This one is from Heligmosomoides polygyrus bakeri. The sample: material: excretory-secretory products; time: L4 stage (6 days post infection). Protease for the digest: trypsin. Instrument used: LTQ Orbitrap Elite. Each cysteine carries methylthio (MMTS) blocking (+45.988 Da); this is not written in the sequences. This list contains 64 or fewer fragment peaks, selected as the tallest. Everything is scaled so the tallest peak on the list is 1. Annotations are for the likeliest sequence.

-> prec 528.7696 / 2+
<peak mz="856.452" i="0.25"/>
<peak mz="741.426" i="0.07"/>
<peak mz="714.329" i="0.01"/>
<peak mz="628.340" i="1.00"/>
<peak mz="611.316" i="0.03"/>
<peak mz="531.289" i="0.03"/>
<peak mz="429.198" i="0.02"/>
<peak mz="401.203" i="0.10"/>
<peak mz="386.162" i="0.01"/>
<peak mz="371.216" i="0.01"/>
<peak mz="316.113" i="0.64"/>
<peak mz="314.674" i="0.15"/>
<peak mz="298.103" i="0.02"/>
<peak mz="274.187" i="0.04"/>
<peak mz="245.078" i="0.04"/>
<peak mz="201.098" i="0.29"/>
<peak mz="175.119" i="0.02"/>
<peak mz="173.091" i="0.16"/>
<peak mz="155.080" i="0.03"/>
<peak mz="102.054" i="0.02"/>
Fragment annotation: y1 +R = 175.119, y2 +V = 274.187, y4 +QE = 531.289, y5 +P = 628.340, y5^2 = 314.674, y6 +I = 741.426, y6^2 = 371.216, y7 +D = 856.452, b3 +AED = 316.113, b4 +I = 429.198, y5-NH3 = 611.316, b3-H2O = 298.103, a2 = 173.091, a4 = 401.203, internal-ED = 245.078, E immonium = 102.054
Putative peptide: AEDIPQEVR (0.99)
Modified residues: none | Elemental formula: C44H73N13O17 | Calculated mass: 1055.5247 Da | Share of listed intensity explained: 89% | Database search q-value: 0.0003 | Stretches of unproven order: A1-E2, Q6-E7